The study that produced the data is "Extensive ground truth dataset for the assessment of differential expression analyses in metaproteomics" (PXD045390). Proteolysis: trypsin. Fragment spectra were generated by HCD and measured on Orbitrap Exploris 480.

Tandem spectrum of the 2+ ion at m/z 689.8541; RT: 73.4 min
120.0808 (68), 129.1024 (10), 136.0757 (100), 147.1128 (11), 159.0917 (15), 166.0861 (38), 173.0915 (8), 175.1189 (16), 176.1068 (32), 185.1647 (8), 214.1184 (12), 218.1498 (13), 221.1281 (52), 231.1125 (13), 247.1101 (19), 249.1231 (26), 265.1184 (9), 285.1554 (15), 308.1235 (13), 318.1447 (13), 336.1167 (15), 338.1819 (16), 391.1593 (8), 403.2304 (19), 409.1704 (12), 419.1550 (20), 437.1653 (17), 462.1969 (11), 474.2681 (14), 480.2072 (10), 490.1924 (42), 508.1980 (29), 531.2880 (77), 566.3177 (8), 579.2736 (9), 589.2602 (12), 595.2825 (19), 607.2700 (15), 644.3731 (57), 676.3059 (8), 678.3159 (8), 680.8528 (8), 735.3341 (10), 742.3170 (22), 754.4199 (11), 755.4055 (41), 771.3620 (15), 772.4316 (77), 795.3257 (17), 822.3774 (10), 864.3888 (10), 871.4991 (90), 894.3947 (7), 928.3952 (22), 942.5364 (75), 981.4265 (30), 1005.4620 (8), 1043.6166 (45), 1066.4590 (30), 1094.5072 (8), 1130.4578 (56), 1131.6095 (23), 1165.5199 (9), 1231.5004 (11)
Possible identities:
1) N[Deamidated]GYTAVQLGAGQAK (confidence 99%)
PTMs: deamidation on N1
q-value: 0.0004
Precursor neutral mass: 1377.694 Da
Residues the ladder does not order: N1-Y3, G11-Q12
What each peak is:
120.0808 68 ?
129.1024 10 y1-H2O
136.0757 100 imm(Y)
147.1128 11 y1
159.0917 15 ?
166.0861 38 ?
173.0915 8 int(TA)
175.1189 16 ?
176.1068 32 ?
185.1647 8 ?
214.1184 12 ?
218.1498 13 y2
221.1281 52 ?
231.1125 13 ?
247.1101 19 ?
249.1231 26 ?
265.1184 9 int(YT)
285.1554 15 ?
308.1235 13 a3
318.1447 13 ?
336.1167 15 b3
338.1819 16 ?
391.1593 8 ?
403.2304 19 y4
409.1704 12 a4
419.1550 20 b4-H2O
437.1653 17 b4
462.1969 11 ?
474.2681 14 y5
480.2072 10 ?
490.1924 42 b5-H2O
508.1980 29 ?
531.2880 77 y6
566.3177 8 ?
579.2736 9 a6
589.2602 12 b6-H2O
595.2825 19 ?
607.2700 15 b6
644.3731 57 y7
676.3059 8 ?
678.3159 8 ?
680.8528 8 parent-H2O^2
735.3341 10 b7
742.3170 22 ?
754.4199 11 ?
755.4055 41 y8-NH3
771.3620 15 ?
772.4316 77 y8
795.3257 17 ?
822.3774 10 ?
864.3888 10 ?
871.4991 90 y9
894.3947 7 ?
928.3952 22 ?
942.5364 75 y10
981.4265 30 ?
1005.4620 8 ?
1043.6166 45 ?
1066.4590 30 ?
1094.5072 8 ?
1130.4578 56 ?
1131.6095 23 ?
1165.5199 9 ?
1231.5004 11 ?